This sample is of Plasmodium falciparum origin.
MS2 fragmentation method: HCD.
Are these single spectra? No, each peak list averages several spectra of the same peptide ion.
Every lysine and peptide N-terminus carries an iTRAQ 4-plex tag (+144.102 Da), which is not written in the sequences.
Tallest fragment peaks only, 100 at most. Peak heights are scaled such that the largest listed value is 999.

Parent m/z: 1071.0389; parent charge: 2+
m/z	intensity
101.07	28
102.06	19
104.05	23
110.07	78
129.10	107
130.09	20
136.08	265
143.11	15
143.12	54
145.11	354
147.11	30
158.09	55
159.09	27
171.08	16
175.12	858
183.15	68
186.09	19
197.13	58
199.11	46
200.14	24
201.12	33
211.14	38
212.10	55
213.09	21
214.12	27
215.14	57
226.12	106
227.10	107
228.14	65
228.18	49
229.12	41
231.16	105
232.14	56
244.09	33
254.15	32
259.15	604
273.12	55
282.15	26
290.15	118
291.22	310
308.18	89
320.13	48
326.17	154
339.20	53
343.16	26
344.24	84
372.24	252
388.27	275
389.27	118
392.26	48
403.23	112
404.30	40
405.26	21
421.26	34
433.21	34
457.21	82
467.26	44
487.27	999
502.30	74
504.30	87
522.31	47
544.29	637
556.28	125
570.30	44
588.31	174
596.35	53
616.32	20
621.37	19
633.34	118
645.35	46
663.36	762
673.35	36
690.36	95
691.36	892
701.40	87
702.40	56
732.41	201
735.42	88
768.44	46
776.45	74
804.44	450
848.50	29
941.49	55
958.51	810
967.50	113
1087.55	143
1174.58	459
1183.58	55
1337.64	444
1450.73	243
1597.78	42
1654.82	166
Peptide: NLDGFLYSEPEVMVIDR
Match probability: 99%
Mods: only the fixed ones | Elemental formula: C93[13C]3H149N22[15N]O30S | Theoretical neutral mass: 2140.0632 Da | Bond coverage: 15 of 16 | Order not fixed by the main ion series: P10-E11
Fragment ions: 487.27 (b3), 691.36 (b5), 175.12 (y1), 958.51 (y8), 663.36 (a5), 544.29 (b4), 259.15 (b1), 1174.58 (y10), 804.44 (b6), 1337.64 (y11), 145.11 (tag ion), 136.08 (imm Y), 372.24 (b2), 1450.73 (y12), 732.41 (y6), 1654.82 (y14), 326.17 (internal PEV), 1087.55 (y9), 556.28 (internal PEVMV), 633.34 (y5), 290.15 (y2), 967.50 (b7), 403.23 (y3), 227.10 (internal EP), 231.16 (a1), 344.24 (a2), 457.21 (internal PEVM), 776.45 (a6), 502.30 (y4), 1183.58 (b9), 941.49 (y8-NH3), 158.09 (y1-NH3), 273.12 (y2-NH3), 320.13 (internal DGF), 199.11 (internal EP-CO), 229.12 (internal LD), 673.35 (b5-H2O), 433.21 (internal LDGF), 201.12 (internal LD-CO), 104.05 (imm M), 616.32 (y5-NH3), 102.06 (imm E)